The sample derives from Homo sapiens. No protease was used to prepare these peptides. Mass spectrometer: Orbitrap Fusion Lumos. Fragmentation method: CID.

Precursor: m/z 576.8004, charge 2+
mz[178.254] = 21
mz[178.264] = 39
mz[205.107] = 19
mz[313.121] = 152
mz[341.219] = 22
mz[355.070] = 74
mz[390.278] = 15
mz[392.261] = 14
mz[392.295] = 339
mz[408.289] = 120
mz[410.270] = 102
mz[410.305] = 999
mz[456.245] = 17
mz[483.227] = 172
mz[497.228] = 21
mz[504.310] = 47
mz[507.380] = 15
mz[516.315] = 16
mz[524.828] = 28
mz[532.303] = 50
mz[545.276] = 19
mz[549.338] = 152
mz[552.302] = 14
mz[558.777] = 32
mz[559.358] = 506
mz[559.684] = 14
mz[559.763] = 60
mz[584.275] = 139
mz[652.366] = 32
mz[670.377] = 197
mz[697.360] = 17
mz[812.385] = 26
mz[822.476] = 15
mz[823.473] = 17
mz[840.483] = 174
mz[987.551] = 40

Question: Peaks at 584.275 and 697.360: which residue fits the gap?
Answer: Peak-to-peak difference 113.085; matches leucine or isoleucine (L/I), residue mass 113.084.

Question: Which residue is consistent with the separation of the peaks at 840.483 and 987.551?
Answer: They sit 147.068 apart, and that matches phenylalanine (F) (residue mass 147.068).

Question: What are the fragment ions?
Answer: 313.121: y2+ +FM(+15.99), 483.227: y4+ +GI, 584.275: y5+ +T, 697.360: y6+ +L, 812.385: y7+ +D, 341.219: b3+ +VQL, 456.245: b4+ +D, 670.377: b6+ +LT, 840.483: b8+ +GI, 987.551: b9+ +F, 552.302: b5-NH3+, 652.366: b6-H2O+, 822.476: b8-H2O+

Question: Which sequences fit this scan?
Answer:
1) VQLDLTGIFM(+15.99) (secure, 99%)

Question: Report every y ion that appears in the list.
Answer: y2, y4, y5, y6 and y7.